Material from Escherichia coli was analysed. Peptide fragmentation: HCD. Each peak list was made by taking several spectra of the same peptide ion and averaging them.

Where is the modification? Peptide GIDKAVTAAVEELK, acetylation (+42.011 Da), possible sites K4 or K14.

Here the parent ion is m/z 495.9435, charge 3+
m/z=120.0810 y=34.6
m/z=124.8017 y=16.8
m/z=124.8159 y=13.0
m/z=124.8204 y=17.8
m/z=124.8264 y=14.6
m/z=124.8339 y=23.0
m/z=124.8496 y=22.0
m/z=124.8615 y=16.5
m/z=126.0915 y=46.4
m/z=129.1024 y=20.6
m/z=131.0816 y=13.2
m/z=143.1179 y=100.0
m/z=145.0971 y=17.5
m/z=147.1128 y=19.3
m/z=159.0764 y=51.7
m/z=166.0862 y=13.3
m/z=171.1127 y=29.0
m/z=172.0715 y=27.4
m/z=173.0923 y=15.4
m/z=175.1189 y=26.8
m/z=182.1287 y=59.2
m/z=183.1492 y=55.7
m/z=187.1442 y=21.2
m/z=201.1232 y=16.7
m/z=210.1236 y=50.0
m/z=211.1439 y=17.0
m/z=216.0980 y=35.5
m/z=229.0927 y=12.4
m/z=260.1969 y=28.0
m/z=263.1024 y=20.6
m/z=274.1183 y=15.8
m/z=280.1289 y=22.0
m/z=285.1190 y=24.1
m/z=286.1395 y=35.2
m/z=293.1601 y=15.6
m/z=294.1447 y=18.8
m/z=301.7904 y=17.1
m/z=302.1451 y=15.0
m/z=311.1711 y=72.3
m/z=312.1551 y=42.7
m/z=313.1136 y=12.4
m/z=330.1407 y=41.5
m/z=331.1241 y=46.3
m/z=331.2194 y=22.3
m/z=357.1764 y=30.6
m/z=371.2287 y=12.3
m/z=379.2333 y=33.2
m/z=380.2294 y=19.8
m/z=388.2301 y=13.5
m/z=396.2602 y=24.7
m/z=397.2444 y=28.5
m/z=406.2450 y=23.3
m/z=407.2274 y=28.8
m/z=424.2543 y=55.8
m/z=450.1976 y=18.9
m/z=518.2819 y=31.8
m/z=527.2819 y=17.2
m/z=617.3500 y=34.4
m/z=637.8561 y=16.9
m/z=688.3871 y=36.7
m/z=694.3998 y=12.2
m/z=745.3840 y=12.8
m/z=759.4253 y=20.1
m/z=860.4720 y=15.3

K4 carries the modification: GIDK[+42.0106]AVTAAVEELK. There is a fit between y_4 at 518.2819, y_5 at 617.3500 and y_6 at 688.3871 and K4, and none between y_4 at 518.2819, y_5 at 617.3500 and y_6 at 688.3871 and K14.

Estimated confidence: 0.98
Peaks accounted for:
mz,ion
126.0915,K(ac)-NH3 immonium
129.1024,y_1-H2O
143.1179,a_2
147.1128,y_1
171.1127,b_2
260.1969,y_2
286.1395,b_3
357.1764,internal DK[+42.0106]A
371.2287,y_3-H2O
518.2819,y_4
527.2819,b_5
617.3500,y_5
688.3871,y_6
759.4253,y_7
860.4720,y_8